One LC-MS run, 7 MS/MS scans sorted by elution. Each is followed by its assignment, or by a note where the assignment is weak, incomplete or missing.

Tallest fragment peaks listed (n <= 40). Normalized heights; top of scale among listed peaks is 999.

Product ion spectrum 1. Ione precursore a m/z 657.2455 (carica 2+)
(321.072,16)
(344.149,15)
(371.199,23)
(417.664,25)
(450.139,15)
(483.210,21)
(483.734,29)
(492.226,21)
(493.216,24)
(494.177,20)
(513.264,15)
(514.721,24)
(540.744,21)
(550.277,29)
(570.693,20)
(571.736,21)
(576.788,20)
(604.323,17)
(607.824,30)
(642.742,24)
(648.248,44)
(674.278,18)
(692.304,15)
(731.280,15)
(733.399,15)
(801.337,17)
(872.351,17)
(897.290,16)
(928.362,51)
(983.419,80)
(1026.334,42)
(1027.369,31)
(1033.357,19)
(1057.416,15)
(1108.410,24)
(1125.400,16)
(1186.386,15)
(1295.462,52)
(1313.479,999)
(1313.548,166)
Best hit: SY(ph)LC(cam)C(cam)EHHK [possible] / S(ph)YLC(cam)C(cam)EHHK [unlikely]
Ions assigned, taking the likeliest candidate:
y7-H2O^2+: 483.210
y4: 550.277
parent-H2O^2+: 648.248
y5-H2O: 692.304
y7: 983.419
parent: 1313.479

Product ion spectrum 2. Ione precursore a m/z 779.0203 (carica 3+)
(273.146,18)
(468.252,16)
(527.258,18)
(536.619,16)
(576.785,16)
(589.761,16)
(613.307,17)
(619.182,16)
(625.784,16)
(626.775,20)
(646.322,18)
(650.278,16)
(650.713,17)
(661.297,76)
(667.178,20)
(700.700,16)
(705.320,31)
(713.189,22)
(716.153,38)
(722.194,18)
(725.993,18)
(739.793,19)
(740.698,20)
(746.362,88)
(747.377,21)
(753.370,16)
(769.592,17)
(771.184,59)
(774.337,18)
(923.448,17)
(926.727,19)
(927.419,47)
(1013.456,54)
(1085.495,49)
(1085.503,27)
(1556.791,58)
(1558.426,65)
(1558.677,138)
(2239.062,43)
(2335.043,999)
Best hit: RNS(ph)RTEEPTVASESVENGHR [unlikely] / RNSRT(ph)EEPTVASESVENGHR [unlikely] / RNSRTEEPT(ph)VASESVENGHR [unlikely]
Ions assigned, taking the likeliest candidate:
b9-H3PO4^2+: 527.258
b10-H3PO4^2+: 576.785
b10^2+: 625.784
b11^2+: 661.297
parent-H3PO4^3+: 746.362
y8: 927.419
y10: 1085.495
parent: 2335.043

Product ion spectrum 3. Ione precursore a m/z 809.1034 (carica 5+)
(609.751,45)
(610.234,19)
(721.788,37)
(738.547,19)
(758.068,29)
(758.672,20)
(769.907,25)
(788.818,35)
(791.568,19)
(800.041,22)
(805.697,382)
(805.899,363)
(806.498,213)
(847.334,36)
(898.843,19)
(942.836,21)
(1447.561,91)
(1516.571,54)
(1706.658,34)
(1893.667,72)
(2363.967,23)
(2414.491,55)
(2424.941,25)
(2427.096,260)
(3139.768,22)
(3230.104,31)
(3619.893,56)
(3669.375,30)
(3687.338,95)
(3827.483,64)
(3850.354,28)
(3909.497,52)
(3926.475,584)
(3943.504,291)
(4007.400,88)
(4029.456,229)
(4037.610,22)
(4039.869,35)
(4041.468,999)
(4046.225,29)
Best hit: QKPES(ph)DDDS(ph)DRENKGEDTEMQNDSFHSDSHMDR [unlikely] / QKPES(ph)DDDSDRENKGEDT(ph)EMQNDSFHSDSHMDR [unlikely] / QKPESDDDS(ph)DRENKGEDT(ph)EMQNDSFHSDSHMDR [unlikely]
Ions assigned, taking the likeliest candidate:
y10^2+: 609.751
parent-NH3^5+: 805.697
parent-NH3^5+ isotope: 805.899
y7: 847.334
y12: 1447.561
y14: 1706.658
y31-H3PO4: 3687.338
b32-NH3: 3850.354
parent: 4041.468

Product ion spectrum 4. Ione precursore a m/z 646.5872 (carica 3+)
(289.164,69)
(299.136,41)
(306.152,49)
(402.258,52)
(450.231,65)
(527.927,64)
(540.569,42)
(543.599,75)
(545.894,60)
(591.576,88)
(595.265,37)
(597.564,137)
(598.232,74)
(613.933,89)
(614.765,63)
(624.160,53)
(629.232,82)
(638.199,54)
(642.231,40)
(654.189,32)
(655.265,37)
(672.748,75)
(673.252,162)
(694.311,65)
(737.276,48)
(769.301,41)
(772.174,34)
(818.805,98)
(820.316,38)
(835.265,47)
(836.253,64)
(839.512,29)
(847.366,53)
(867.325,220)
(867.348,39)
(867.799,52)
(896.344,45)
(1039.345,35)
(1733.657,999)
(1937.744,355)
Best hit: FGPYESY(ph)DSRSS(ph)LGGR [unlikely] / FGPYESY(ph)DSRS(ph)SLGGR [unlikely] / FGPYESY(ph)DS(ph)RSSLGGR [unlikely]
Ions assigned, taking the likeliest candidate:
y3: 289.164
y15^3+: 597.564
parent-H3PO4^3+: 613.933
y10^2+: 629.232
y11^2+: 672.748
y12^2+: 737.276
y13^2+: 818.805
y14^2+: 867.325
b8: 1039.345
y14: 1733.657
parent: 1937.744

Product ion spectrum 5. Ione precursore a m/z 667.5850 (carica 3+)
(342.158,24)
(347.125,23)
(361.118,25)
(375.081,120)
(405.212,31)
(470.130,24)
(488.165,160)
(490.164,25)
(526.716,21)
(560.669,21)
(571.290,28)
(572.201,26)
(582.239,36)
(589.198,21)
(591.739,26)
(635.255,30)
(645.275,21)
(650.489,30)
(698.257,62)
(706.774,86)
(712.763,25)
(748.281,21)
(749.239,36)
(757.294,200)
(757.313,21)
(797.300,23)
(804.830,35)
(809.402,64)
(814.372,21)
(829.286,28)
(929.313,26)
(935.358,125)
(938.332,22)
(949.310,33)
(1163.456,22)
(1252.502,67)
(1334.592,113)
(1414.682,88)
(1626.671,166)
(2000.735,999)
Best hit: MY(ph)ITC(cam)AEY(ph)THFYGGK [confident]
Ions assigned:
internal C(cam)AE: 361.118
b2: 375.081
b3: 488.165
y8^2+: 526.716
y5: 571.290
y9-H2O^2+: 582.239
b4: 589.198
y11-NH3^2+: 698.257
y11^2+: 706.774
y12-H2O^2+: 748.281
b5: 749.239
y12^2+: 757.294
y13-H2O^2+: 804.830
y7: 809.402
y14^2+: 935.358
b7: 949.310
y9-H2O: 1163.456
y10: 1252.502
y13: 1626.671
parent: 2000.735

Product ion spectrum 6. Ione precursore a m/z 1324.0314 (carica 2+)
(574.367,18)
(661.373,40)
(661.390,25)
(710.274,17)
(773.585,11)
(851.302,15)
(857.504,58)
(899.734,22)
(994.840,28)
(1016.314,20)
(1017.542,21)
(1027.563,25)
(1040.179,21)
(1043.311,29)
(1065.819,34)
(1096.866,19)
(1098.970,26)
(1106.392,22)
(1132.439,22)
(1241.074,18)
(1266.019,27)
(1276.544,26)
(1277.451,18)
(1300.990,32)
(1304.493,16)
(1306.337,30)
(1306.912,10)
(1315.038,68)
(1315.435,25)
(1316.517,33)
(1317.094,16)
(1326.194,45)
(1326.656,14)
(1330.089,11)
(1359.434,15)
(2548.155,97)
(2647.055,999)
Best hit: SDISDQEEDEES(ph)EGC(cam)PVSINLSK [possible] / S(ph)DISDQEEDEESEGC(cam)PVSINLSK [unlikely] / SDIS(ph)DQEEDEESEGC(cam)PVSINLSK [unlikely]
Ions assigned, taking the likeliest candidate:
y5: 574.367
y6: 661.390
y8: 857.504
y9: 1017.542
b11: 1277.451
parent-H2O^2+: 1315.038
parent: 2647.055

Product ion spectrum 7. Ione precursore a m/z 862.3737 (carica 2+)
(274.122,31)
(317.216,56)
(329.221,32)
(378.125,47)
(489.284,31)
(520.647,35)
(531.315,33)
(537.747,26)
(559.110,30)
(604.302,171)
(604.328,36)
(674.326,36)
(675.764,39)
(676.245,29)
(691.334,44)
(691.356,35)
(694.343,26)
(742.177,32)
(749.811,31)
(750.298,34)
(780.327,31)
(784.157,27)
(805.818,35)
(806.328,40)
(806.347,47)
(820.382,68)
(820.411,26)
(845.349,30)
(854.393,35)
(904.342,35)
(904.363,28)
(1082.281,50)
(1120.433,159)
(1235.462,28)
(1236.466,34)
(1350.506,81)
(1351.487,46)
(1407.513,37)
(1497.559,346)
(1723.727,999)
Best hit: LLFDDGY(ph)EC(cam)DVLGK [confident]
Ions assigned:
y3: 317.216
y5: 531.315
b5: 604.302
y6-NH3: 674.326
y6: 691.334
y13^2+: 805.818
y7: 820.382
b7: 904.342
y9: 1120.433
y10: 1235.462
y10 isotope: 1236.466
y11: 1350.506
b11: 1407.513
y12: 1497.559
parent: 1723.727

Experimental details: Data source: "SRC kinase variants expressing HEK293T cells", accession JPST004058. In terms of species, the sample is from Homo sapiens. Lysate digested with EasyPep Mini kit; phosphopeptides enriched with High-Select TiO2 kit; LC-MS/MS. Sample conditions: strain: HEK293T; material: cell lysate; extract: TiO2 phosphopeptide enrichment. Protease for the digest: trypsin.